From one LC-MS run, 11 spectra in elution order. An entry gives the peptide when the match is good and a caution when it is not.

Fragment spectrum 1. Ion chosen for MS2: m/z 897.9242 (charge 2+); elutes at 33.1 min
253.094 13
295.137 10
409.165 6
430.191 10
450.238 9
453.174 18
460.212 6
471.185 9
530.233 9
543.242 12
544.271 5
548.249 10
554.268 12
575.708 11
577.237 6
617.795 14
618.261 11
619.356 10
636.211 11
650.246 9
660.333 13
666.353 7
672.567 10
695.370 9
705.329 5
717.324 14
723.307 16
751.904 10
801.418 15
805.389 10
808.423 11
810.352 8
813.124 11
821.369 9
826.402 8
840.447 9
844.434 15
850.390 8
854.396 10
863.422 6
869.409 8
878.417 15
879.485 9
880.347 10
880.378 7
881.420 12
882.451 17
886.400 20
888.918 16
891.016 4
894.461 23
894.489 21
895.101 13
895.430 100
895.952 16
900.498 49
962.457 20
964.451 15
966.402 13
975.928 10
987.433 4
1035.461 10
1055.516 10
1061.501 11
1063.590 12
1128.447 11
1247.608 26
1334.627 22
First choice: NAQFSWVTEDGKQER, probable
Ions assigned: y(8) = 962.457; y(10) = 1247.608; y(11) = 1334.627; y(13)++ = 805.389; b(5) = 548.249; b(5)-H2O = 530.233; prec-H2O++ = 888.918

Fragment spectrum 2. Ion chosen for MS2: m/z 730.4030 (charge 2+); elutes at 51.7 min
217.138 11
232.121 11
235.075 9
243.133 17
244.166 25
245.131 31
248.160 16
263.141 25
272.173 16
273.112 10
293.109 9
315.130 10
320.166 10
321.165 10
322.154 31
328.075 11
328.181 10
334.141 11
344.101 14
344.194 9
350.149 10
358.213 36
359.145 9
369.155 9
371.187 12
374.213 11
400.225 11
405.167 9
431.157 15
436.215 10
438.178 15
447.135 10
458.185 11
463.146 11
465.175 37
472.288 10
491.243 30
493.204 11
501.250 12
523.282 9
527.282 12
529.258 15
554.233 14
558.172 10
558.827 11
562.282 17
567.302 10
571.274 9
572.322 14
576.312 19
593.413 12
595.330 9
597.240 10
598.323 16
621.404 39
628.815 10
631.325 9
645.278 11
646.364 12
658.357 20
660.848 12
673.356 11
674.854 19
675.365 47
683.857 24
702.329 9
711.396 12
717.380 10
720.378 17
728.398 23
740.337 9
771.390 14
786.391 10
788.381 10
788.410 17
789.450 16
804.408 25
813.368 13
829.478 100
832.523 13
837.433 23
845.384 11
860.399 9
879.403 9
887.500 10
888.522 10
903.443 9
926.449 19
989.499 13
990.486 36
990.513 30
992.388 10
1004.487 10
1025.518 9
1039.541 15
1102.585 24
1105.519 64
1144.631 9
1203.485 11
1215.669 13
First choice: MLLLC[Carbamidomethyl]PSVQSALK, probable
Ions assigned: y(8) = 829.478; y(9) = 989.499; y(10) = 1102.585; y(11) = 1215.669; b(2) = 245.131; b(3) = 358.213; b(5) = 631.325; b(9)-NH3 = 1025.518; a(2) = 217.138

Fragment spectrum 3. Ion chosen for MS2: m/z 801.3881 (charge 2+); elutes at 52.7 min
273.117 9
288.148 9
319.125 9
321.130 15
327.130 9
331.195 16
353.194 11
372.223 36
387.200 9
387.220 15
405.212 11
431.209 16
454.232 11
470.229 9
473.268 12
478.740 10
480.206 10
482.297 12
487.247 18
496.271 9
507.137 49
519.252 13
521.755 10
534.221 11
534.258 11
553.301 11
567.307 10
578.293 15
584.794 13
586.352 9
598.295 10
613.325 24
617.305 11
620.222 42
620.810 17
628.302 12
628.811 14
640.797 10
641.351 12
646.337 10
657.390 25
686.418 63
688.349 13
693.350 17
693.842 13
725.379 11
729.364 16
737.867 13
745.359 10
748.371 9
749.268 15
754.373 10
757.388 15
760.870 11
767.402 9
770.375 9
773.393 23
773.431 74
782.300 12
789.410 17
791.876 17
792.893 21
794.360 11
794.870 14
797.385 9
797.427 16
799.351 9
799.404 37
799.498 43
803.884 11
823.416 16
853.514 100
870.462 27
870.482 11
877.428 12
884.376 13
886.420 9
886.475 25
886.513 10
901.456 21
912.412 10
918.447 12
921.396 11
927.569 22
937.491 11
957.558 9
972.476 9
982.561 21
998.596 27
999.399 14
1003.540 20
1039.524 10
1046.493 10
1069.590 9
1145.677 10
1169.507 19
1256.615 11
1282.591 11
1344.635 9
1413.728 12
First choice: [Acetyl]-M[Oxidation]DSDLEPVALTPQK, confident
Ions assigned: y(3) = 372.223; y(4) = 473.268; y(5) = 586.352; y(6) = 657.390; y(8) = 853.514; y(9) = 982.561; b(4) = 507.137; b(5) = 620.222; b(6) = 749.268

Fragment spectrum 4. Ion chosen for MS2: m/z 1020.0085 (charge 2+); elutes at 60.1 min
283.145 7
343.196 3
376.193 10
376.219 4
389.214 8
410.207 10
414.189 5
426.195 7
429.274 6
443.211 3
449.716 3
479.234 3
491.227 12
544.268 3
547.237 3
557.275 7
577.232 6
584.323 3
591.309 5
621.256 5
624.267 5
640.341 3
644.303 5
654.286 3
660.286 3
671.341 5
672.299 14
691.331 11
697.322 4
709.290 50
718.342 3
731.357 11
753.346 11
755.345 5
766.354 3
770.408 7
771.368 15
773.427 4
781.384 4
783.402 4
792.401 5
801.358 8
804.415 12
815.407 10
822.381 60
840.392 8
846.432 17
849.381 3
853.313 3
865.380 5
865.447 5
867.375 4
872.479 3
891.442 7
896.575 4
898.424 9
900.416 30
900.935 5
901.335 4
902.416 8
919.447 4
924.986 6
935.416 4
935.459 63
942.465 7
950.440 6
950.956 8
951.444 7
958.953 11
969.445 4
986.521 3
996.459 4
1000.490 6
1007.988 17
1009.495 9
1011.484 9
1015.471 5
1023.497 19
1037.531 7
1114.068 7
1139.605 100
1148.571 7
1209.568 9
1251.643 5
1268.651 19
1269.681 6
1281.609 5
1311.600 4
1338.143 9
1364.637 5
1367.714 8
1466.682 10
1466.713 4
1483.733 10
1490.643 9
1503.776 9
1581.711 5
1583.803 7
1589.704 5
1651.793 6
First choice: YFVFDVEPPVGEATVGGQK, probable
Ions assigned: y(4) = 389.214; y(9) = 846.432; y(12) = 1139.605; y(13) = 1268.651; y(14) = 1367.714; y(16)++ = 815.407; b(3) = 410.207; b(4) = 557.275; b(5) = 672.299; b(6) = 771.368; b(7) = 900.416; b(5)-H2O = 654.286; a(2) = 283.145; a(5) = 644.303

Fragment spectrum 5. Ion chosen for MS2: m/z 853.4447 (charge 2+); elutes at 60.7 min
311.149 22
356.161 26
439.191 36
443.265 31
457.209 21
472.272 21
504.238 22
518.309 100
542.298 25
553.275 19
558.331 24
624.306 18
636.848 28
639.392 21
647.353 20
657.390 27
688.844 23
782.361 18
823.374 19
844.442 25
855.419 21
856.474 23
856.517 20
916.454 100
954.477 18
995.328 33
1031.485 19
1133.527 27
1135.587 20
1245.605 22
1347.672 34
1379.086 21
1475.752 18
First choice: VLFTLTDGPDEPFVR, probable
Ions assigned: y(4) = 518.309; y(5) = 647.353; y(8) = 916.454; y(9) = 1031.485; y(11) = 1245.605; b(4)-H2O = 443.265; prec-H2O++ = 844.442

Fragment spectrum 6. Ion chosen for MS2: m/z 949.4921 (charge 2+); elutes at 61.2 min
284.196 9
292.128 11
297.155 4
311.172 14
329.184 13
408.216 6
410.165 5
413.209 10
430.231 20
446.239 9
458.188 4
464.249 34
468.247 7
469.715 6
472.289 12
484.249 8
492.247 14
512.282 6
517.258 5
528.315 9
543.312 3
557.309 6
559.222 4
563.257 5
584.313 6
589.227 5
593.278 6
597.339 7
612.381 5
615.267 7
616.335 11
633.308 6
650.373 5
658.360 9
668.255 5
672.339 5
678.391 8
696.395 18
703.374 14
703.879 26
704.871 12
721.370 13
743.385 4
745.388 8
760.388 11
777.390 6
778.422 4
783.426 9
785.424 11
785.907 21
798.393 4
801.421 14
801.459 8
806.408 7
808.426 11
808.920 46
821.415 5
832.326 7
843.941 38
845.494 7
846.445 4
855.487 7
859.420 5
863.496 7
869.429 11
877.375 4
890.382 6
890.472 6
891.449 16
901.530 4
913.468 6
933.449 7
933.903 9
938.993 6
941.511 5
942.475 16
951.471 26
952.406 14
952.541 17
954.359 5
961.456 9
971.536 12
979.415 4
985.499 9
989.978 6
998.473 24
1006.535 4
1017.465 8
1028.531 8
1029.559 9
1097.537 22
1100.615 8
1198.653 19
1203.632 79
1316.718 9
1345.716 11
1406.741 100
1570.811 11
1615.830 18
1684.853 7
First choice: LTNYPLVVEYLDTETK, probable
Ions assigned: y(5) = 593.278; y(7) = 869.429; y(8) = 998.473; y(9) = 1097.537; y(12) = 1406.741; y(12)++ = 703.879; b(3) = 329.184; b(4) = 492.247; b(7) = 801.459; b(9) = 1029.559; b(3)-H2O = 311.172; a(4) = 464.249

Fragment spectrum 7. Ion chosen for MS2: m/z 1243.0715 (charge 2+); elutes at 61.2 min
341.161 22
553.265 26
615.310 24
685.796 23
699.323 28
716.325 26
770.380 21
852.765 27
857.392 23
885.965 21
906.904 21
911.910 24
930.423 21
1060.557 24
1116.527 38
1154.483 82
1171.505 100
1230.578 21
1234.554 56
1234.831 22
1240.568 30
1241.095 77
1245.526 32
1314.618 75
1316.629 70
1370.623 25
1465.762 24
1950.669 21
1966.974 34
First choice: QVDQVEEDDIPTFLSDTGYASR, possible
Ions assigned: y(5) = 553.265; y(10) = 1116.527; y(12) = 1314.618; b(6) = 699.323; b(10) = 1171.505; b(10)-NH3 = 1154.483; prec-NH3++ = 1234.554

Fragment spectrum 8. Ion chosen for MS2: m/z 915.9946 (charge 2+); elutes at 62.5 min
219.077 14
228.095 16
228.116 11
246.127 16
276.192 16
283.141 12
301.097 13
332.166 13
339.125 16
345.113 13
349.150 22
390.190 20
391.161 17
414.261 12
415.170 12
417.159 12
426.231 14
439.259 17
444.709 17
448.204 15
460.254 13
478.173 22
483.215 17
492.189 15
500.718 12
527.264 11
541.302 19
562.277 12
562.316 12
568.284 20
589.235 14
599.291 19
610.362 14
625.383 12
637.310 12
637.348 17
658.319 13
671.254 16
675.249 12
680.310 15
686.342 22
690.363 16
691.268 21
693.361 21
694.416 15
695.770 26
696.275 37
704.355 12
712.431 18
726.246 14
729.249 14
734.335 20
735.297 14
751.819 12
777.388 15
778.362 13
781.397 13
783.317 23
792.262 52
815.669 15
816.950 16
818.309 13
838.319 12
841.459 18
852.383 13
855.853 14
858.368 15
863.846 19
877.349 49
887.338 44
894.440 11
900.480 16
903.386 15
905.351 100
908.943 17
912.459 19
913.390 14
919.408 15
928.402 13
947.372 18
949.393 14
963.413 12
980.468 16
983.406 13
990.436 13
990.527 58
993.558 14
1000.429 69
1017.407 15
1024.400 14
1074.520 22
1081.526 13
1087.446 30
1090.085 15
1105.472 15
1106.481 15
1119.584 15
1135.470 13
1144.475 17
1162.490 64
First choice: ISPLSTLEPSFDALNVK, possible
Ions assigned: y(9) = 990.527; y(10) = 1119.584; b(7) = 712.431; b(8) = 841.459; b(7)-H2O = 694.416

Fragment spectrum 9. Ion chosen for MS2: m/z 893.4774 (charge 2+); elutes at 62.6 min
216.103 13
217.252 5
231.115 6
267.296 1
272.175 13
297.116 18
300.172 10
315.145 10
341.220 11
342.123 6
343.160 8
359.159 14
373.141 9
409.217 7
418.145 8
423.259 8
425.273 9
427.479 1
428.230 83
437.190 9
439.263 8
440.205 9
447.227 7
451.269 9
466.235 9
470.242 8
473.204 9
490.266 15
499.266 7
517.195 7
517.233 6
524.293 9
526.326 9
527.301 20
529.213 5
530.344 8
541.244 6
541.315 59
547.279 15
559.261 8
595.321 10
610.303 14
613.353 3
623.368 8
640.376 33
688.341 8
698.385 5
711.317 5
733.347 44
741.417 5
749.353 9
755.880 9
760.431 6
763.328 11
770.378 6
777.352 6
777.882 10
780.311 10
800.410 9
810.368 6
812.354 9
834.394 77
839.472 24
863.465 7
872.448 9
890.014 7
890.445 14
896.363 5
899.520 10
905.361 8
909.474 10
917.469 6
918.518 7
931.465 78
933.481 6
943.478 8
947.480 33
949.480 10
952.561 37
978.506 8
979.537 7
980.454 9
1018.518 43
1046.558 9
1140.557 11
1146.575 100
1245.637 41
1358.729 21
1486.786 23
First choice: IWQLVQAITGEDSAVR, confident
Ions assigned: y(5) = 547.279; y(7) = 733.347; y(8) = 834.394; y(9) = 947.480; y(10) = 1018.518; y(11) = 1146.575; y(12) = 1245.637; y(13) = 1358.729; y(14) = 1486.786; b(2) = 300.172; b(3) = 428.230; b(4) = 541.315; b(5) = 640.376; b(7) = 839.472; b(8) = 952.561; a(2) = 272.175; int WQ = 315.145; int QLV = 341.220; int WQLV = 527.301

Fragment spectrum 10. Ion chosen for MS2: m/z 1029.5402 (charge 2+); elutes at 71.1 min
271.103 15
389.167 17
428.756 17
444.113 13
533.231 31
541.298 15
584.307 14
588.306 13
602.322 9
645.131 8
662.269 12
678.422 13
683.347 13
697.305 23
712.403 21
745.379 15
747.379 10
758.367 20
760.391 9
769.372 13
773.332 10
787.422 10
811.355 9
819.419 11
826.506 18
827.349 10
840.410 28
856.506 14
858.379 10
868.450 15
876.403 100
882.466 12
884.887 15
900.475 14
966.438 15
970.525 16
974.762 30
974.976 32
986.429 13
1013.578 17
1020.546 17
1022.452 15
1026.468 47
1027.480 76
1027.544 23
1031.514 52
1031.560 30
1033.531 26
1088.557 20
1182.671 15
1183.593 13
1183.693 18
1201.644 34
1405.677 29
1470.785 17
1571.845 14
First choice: TTADVVGNVLLVTIEGDDAR, probable
Ions assigned: y(5) = 533.231; y(6) = 662.269; y(8) = 876.403; y(10) = 1088.557; y(11) = 1201.644; b(4) = 389.167; b(8) = 758.367; b(10) = 970.525; b(12) = 1182.671; b(9)-NH3 = 840.410

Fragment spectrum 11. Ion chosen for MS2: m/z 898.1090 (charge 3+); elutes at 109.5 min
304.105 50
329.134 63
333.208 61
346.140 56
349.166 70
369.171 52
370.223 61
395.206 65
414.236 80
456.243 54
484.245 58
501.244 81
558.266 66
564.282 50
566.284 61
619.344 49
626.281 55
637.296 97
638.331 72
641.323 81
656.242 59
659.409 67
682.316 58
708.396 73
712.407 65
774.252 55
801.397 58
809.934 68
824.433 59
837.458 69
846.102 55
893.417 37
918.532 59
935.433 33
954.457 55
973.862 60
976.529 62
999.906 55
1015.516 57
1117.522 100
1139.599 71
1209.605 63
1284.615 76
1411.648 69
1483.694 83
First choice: MDVVFYTLQLAFFYMDFDLVSK, probable
Ions assigned: y(3) = 333.208; y(6) = 708.396; y(8) = 954.457; y(9) = 1117.522; y(11) = 1411.648; b(3) = 346.140

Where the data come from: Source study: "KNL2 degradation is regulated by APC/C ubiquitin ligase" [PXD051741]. In terms of species, the sample is from Arabidopsis thaliana. Sample details: extract: IgG bead affinity purification, in-gel tryptic digest. Protein digestion was performed with trypsin. Run on maXis.